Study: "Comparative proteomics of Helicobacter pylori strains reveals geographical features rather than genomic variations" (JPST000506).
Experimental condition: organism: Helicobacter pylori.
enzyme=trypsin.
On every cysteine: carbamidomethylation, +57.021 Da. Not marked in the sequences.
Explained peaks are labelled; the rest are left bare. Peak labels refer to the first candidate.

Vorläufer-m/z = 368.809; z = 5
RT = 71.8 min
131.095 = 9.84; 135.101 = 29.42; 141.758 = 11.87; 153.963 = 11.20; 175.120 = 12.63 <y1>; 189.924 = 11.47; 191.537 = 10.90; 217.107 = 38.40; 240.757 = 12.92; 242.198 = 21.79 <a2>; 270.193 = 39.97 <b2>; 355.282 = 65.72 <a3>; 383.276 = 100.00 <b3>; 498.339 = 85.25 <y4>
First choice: RLIMPHDWVGHPLLR
ID confidence: probable
Calculated monoisotopic mass: 1839.0090 Da
Share of listed intensity explained: 71%
Bond coverage: 4 of 14
Residues the ladder does not order: R1-L2, M4-H11, P12-L14